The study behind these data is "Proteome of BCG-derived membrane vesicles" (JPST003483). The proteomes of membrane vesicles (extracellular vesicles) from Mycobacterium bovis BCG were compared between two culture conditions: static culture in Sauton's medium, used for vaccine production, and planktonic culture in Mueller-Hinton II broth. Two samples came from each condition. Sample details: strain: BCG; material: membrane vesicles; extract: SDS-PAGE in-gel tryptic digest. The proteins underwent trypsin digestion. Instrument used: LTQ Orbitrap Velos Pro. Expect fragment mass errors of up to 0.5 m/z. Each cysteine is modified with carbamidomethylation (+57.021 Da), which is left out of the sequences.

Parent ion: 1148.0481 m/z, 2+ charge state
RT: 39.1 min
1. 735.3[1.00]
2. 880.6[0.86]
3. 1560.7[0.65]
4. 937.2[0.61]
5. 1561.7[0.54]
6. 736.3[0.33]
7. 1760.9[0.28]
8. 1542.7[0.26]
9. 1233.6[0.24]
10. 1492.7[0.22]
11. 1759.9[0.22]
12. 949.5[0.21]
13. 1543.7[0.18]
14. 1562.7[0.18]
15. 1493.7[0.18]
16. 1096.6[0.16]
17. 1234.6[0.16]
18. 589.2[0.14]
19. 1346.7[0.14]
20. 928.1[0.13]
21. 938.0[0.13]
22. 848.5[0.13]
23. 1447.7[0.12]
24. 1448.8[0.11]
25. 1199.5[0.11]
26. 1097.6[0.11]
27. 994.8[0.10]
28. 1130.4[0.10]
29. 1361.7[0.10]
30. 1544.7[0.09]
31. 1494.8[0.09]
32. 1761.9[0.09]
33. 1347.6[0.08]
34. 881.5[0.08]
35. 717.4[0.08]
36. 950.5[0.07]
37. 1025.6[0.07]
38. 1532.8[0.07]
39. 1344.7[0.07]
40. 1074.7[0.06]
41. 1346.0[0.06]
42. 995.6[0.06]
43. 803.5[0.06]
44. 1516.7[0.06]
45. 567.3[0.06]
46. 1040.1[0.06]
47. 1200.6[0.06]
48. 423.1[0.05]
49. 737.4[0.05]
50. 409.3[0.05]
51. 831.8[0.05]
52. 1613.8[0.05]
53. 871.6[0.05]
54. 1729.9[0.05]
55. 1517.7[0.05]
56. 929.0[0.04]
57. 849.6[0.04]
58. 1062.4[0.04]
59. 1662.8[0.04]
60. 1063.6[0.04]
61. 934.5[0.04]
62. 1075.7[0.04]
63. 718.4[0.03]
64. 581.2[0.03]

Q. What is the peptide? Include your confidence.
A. {"FCDLPGIMQHFTIPASAFDK": "99%"}

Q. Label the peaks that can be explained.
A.
  409.3 y3
  423.1 b3
  567.3 y5
  717.4 y7-H2O
  735.3 y7
  736.3 y7 M+1
  848.5 y8
  849.6 y8 M+1
  871.6 y16-H2O^2
  880.6 y16^2
  928.1 y17-H2O^2
  934.5 b8
  937.2 y17^2
  949.5 y9
  950.5 y9 M+1
  994.8 y18^2
  1062.4 b9
  1074.7 y19^2
  1096.6 y10
  1097.6 y10 M+1
  1199.5 b10
  1200.6 b10 M+1
  1233.6 y11
  1234.6 y11 M+1
  1344.7 y12-NH3
  1361.7 y12
  1447.7 b12
  1448.8 b12 M+1
  1492.7 y13
  1493.7 y13 M+1
  1532.8 a13
  1542.7 b13-H2O
  1543.7 b13-H2O M+1
  1560.7 b13
  1561.7 b13 M+1
  1662.8 y15
  1759.9 y16
  1760.9 y16 M+1

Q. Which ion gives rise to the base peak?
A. The m/z 735.3 peak is y7, meaning the last 7 residues (PASAFDK), charge 1+.

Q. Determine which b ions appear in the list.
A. b3, b8, b9, b10, b12 and b13.

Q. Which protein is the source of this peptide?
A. Glutamine synthetase (glnA1, P9WN39), residues 25 to 44.